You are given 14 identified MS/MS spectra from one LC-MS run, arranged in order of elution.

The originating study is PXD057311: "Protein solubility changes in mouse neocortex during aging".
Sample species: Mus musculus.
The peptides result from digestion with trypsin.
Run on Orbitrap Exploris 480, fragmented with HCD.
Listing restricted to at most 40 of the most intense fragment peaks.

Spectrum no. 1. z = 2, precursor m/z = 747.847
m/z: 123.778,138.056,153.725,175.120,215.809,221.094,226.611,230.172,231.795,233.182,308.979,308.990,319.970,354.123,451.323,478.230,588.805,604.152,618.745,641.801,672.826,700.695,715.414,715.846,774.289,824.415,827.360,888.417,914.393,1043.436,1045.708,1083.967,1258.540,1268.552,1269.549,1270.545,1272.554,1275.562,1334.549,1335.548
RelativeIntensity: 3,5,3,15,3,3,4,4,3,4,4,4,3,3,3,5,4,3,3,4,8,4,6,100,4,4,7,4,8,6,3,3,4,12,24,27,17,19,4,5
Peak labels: 175.12 is y1; 478.23 is y4; 827.36 is y7; 914.39 is y8; 1043.44 is y9; 888.42 is b5; 824.42 is b5-CH4SO; 715.85 is p-CH4SO(2+)
Proposed peptide: [+304.2071]-M[+15.9949]ESGYESSER (highly likely, 90%)
Chemical formula: C54[13C]7H96N14[15N]2O25S
Monoisotopic mass: 1493.6629 Da
Bond coverage: 6 of 9
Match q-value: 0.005
Source protein: Ubiquitin carboxyl-terminal hydrolase 54 (Usp54, Q8BL06)

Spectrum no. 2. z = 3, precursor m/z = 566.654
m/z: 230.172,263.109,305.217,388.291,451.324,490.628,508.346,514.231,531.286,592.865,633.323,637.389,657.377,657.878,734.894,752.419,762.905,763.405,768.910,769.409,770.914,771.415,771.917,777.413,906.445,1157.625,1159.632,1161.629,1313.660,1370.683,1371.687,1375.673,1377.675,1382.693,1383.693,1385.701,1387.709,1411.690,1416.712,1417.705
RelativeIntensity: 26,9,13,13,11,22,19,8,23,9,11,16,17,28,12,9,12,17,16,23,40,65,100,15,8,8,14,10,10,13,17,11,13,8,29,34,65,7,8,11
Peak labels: 451.32 is y1; 508.35 is y2; 637.39 is y3; 752.42 is y4; 592.87 is y5(2+); 490.63 is y7(3+); 514.23 is b4; 531.29 is b6(2+); 305.22 is intact tag
Proposed peptide: [+42.0106]-ADERK[+304.2071]DEGK[+304.2071] (highly likely, 90%)
Chemical formula: C59[13C]14H122N16[15N]4O25
Monoisotopic mass: 1696.9241 Da
Bond coverage: 6 of 8
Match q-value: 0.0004
Source protein: Microtubule-associated protein 2 (Map2, P20357)

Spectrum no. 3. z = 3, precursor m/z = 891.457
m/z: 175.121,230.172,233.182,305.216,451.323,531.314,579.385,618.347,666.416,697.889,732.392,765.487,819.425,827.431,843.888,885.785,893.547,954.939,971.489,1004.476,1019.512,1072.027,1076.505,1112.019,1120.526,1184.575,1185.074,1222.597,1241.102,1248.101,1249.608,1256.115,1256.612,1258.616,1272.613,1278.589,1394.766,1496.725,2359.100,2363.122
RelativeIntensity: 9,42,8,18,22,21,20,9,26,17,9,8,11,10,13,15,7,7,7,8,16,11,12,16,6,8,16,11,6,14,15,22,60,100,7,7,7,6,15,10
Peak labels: 451.32 is y1; 579.39 is y3; 666.42 is y4; 765.49 is y5; 893.55 is y6; 1394.77 is y10; 697.89 is y10(2+); 827.43 is y13(2+); 531.31 is b2; 618.35 is b3; 732.39 is b4; 819.43 is b5; 1019.51 is b7; 1278.59 is b10; 885.79 is p-NH3(3+); 305.22 is intact tag
Proposed peptide: [+304.2071]-PESNSAEGSDRSEEQVSGAK[+304.2071] (almost certain, 99%)
Chemical formula: C96[13C]14H180N28[15N]4O44
Monoisotopic mass: 2671.3182 Da
Bond coverage: 11 of 19
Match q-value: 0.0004

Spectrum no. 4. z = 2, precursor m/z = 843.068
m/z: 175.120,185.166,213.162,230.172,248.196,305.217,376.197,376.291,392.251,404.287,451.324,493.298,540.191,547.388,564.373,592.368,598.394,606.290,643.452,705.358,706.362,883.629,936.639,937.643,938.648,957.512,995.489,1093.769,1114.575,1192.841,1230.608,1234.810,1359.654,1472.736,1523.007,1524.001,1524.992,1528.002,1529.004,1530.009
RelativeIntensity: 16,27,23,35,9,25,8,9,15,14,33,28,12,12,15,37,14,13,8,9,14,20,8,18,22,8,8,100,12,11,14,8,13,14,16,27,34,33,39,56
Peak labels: 451.32 is y1; 883.63 is y2; 1093.77 is y4; 547.39 is y4(2+); 1192.84 is y5; 392.25 is b1; 493.30 is b2; 592.37 is b3; 1234.81 is b6; 564.37 is a3; 643.45 is int PLK[+304.2071]; 305.22 is intact tag
Proposed peptide: [+304.2071]-STVPLK[+304.2071]K[+304.2071] (almost certain, 98%)
Chemical formula: C59[13C]21H140N12[15N]6O19
Monoisotopic mass: 1684.1069 Da
Bond coverage: 5 of 6
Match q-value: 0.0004
Source protein: Maspardin (Spg21, Q9CQC8)

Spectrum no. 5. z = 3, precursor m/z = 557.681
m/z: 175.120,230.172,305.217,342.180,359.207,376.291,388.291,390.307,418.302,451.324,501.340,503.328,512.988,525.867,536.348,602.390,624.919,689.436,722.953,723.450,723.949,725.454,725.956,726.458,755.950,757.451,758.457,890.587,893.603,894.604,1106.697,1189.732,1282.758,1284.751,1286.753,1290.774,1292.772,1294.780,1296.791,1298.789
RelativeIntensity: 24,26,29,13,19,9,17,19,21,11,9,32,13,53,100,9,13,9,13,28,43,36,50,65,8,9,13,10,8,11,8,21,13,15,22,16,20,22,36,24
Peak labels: 175.12 is y1; 359.21 is y3; 503.33 is y6(2+); 1106.70 is y7; 418.30 is b1; 342.18 is y3-NH3; 1189.73 is y8-CH4SO; 501.34 is b2-CH4SO; 602.39 is b3-CH4SO; 390.31 is a1; 536.35 is p-CH4SO(3+); 305.22 is intact tag
Proposed peptide: [+304.2071]-LM[+15.9949]TLTK[+304.2071]PSR (almost certain, 99%)
Chemical formula: C61[13C]14H133N15[15N]4O20S
Monoisotopic mass: 1670.0046 Da
Bond coverage: 5 of 8
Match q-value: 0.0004
Source protein: Rap guanine nucleotide exchange factor 2 (Rapgef2, Q8CHG7)

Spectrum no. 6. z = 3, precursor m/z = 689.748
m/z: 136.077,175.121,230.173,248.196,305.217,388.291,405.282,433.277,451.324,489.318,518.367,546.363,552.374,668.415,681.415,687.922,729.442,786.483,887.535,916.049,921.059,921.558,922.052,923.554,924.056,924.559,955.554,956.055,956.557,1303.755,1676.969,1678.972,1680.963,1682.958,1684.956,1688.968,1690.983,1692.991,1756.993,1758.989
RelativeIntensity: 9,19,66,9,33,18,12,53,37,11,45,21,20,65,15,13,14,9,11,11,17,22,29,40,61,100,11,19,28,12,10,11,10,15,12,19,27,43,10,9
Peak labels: 451.32 is y1; 552.37 is y2; 681.42 is y3; 687.92 is y7(2+); 433.28 is b1; 546.36 is b2; 405.28 is a1; 518.37 is a2; 668.42 is p-CH4SO(3+); 305.22 is intact tag
Proposed peptide: [+304.2071]-QIM[+15.9949]GGFK[+304.2071]ETK[+304.2071] (almost certain, 99%)
Chemical formula: C74[13C]21H158N16[15N]6O25S
Monoisotopic mass: 2066.2016 Da
Bond coverage: 6 of 9
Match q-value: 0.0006
Source protein: Protein kinase C and casein kinase substrate in neurons protein 1 (Pacsin1, Q61644)

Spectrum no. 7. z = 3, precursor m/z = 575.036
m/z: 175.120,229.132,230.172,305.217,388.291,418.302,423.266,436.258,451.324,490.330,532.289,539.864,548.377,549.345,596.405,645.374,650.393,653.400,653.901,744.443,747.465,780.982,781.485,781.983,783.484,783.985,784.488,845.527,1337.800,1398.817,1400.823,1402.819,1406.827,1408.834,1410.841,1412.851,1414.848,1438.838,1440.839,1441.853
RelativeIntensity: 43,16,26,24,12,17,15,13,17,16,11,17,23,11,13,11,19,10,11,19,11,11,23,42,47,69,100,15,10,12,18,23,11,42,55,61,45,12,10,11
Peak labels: 175.12 is y1; 532.29 is y4; 645.37 is y5; 744.44 is y6; 653.40 is y8(2+); 418.30 is b1; 490.33 is b3(2+); 539.86 is b4(2+); 596.41 is b5(2+); 305.22 is intact tag; 653.90 is y8(2+) 13C
Proposed peptide: [+304.2071]-LK[+304.2071]EVLTQQR (almost certain, 99%)
Chemical formula: C64[13C]14H137N17[15N]4O21
Monoisotopic mass: 1722.0649 Da
Bond coverage: 5 of 8
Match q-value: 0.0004
Source protein: FYVE, RhoGEF and PH domain-containing protein 6 (Fgd6, Q69ZL1)

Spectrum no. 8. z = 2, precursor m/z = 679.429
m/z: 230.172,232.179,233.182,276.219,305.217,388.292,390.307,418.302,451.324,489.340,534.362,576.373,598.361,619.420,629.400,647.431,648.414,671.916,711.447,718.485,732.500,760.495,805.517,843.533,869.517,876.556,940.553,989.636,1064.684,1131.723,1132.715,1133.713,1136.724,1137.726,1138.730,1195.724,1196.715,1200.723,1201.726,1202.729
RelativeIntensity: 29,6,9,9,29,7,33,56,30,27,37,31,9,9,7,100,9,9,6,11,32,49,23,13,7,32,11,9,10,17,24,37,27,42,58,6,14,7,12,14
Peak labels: 451.32 is y1; 598.36 is y2; 711.45 is y3; 869.52 is y5; 940.55 is y6; 418.30 is b1; 489.34 is b2; 576.37 is b3; 760.50 is b5; 534.36 is y2-CH4SO; 718.49 is y4-CH4SO; 805.52 is y5-CH4SO; 876.56 is y6-CH4SO; 629.40 is b4-H2O; 843.53 is b6-CH4SO; 390.31 is a1; 732.50 is a5; 647.43 is p-CH4SO(2+); 305.22 is intact tag
Proposed peptide: [+304.2071]-IASAIM[+15.9949]K[+304.2071] (almost certain, 99%)
Chemical formula: C48[13C]14H110N10[15N]4O16S
Monoisotopic mass: 1356.8296 Da
Bond coverage: 6 of 6
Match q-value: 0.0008
Source protein: Fumarate hydratase, mitochondrial (Fh, P97807)

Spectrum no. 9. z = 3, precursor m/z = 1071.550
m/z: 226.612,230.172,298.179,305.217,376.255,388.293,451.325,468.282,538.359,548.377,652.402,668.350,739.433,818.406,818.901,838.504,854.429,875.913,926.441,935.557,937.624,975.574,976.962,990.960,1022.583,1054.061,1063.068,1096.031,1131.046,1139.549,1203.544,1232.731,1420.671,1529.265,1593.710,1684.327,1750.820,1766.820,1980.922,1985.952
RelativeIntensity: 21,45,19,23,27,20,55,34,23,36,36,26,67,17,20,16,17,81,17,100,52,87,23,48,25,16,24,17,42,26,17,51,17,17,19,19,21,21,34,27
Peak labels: 451.33 is y1; 538.36 is y2; 652.40 is y3; 739.43 is y4; 838.50 is y5; 935.56 is y6; 468.28 is y6(2+); 1022.58 is y7; 1232.73 is y9; 818.41 is b11(2+); 1750.82 is b12; 875.91 is b12(2+); 926.44 is b13(2+); 1980.92 is b14; 990.96 is b14(2+); 1096.03 is b16(2+); 1139.55 is b17(2+); 1131.05 is b17-NH3(2+); 298.18 is int PLS; 305.22 is intact tag; 818.90 is b11(2+) 13C
Proposed peptide: [+304.2071]-TEEDRENTQIDDTEPLSPVSNSK[+304.2071] (almost certain, 99%)
Chemical formula: C121[13C]14H220N32[15N]4O53
Monoisotopic mass: 3211.5978 Da
Bond coverage: 11 of 22
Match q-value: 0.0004

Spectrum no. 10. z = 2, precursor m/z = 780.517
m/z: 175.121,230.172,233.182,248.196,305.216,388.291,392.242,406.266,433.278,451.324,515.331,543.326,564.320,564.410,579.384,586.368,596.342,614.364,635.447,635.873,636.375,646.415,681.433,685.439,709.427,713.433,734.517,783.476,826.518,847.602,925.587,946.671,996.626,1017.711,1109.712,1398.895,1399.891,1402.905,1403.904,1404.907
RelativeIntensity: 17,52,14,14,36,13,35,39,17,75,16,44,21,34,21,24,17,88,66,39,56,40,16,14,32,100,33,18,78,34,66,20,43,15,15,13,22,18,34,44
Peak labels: 451.32 is y1; 564.41 is y2; 635.45 is y3; 734.52 is y4; 847.60 is y5; 946.67 is y6; 1017.71 is y7; 406.27 is b1; 543.33 is b2; 614.36 is b3; 713.43 is b4; 826.52 is b5; 925.59 is b6; 996.63 is b7; 1109.71 is b8; 515.33 is a2; 586.37 is a3; 685.44 is a4; 305.22 is intact tag
Proposed peptide: [+304.2071]-THAVLVALK[+304.2071] (almost certain, 99%)
Chemical formula: C60[13C]14H128N14[15N]4O17
Monoisotopic mass: 1559.0056 Da
Bond coverage: 8 of 8
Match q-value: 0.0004
Source protein: Proteasome subunit alpha type-1 (Psma1, Q9R1P4)

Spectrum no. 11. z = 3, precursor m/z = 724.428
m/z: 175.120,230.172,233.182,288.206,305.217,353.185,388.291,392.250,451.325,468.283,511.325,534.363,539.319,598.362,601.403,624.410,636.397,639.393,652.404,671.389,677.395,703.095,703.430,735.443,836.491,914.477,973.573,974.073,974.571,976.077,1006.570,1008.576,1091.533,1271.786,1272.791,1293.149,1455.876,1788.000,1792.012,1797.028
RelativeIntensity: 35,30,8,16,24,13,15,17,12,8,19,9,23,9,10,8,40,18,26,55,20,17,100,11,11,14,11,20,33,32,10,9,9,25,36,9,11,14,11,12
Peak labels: 175.12 is y1; 671.39 is y6; 1271.79 is y9; 636.40 is y9(2+); 392.25 is b1; 539.32 is b2; 652.40 is b3; 1455.88 is y11-CH4SO; 735.44 is b4-CH4SO; 836.49 is b5-CH4SO; 511.33 is a2; 624.41 is a3; 703.10 is p-CH4SO(3+); 601.40 is int PAK[+304.2071]; 305.22 is intact tag; 1272.79 is y9 13C
Proposed peptide: [+304.2071]-SFLM[+15.9949]TPAK[+304.2071]PAVTQR (highly likely, 90%)
Chemical formula: C85[13C]14H165N21[15N]4O26S
Monoisotopic mass: 2170.2429 Da
Bond coverage: 6 of 13
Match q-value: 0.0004
Source protein: Capping protein inhibiting regulator of actin like (Cracdl, E9Q3M9)

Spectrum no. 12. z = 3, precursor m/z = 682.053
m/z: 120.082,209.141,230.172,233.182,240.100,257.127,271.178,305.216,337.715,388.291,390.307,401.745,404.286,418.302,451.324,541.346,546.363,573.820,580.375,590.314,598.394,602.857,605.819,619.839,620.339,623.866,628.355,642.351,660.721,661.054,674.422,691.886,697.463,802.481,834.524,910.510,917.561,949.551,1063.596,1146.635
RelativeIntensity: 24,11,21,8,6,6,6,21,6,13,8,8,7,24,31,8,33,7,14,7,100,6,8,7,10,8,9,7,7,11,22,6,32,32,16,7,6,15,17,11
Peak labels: 451.32 is y1; 598.39 is y2; 697.46 is y3; 834.52 is y4; 418.30 is b1; 546.36 is b2; 674.42 is b3; 802.48 is b4; 949.55 is b5; 1063.60 is b6; 917.56 is y5-CH4SO; 1146.64 is b7-CH4SO; 390.31 is a1; 660.72 is p-CH4SO(3+); 257.13 is int QQ; 120.08 is imm(F); 305.22 is intact tag; 661.05 is p-CH4SO(3+) 13C
Proposed peptide: [+304.2071]-LQQQFNM[+15.9949]HVFK[+304.2071] (almost certain, 99%)
Chemical formula: C81[13C]14H148N20[15N]4O23S
Monoisotopic mass: 2043.1221 Da
Bond coverage: 10 of 10
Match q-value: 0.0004
Source protein: Unconventional myosin-Va (Myo5a, Q99104)

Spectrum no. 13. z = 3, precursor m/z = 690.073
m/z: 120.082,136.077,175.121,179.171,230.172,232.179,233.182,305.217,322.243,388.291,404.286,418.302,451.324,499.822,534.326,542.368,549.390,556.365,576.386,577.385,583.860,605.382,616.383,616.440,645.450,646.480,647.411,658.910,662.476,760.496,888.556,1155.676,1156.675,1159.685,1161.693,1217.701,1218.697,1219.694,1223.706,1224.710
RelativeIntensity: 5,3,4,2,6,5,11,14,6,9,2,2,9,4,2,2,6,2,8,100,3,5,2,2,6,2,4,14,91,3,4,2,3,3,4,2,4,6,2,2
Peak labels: 451.32 is y1; 534.33 is b2; 647.41 is b3; 760.50 is b4; 888.56 is b5; 120.08 is imm(F); 305.22 is intact tag
Proposed peptide: [+304.2071]-QTLIQHFQAM[+15.9949]VK[+304.2071] (highly likely, 90%)
Chemical formula: C81[13C]14H156N20[15N]4O24S
Monoisotopic mass: 2067.1796 Da
Bond coverage: 5 of 11
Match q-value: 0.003

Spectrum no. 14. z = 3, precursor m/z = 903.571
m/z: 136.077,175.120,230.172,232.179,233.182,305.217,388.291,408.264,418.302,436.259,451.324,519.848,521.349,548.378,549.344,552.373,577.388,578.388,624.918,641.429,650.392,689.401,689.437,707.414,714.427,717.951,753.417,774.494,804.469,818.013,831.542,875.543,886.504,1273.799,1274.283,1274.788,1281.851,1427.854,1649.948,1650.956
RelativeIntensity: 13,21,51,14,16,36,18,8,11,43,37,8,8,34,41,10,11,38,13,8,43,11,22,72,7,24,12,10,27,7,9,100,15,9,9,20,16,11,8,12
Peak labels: 451.32 is y1; 552.37 is y2; 1281.85 is y6; 641.43 is y6(2+); 753.42 is b4; 1427.85 is b7; 714.43 is b7(2+); 136.08 is imm(Y); 305.22 is intact tag
Proposed peptide: [+304.2071]-GYLDK[+304.2071]LEPSK[+304.2071]ITK[+304.2071] (highly likely, 90%)
Chemical formula: C100[13C]28H214N20[15N]8O33
Monoisotopic mass: 2707.6630 Da
Bond coverage: 4 of 12
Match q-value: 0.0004
Source protein: ATP synthase F(1) complex subunit alpha, mitochondrial (Atp5f1a, Q03265)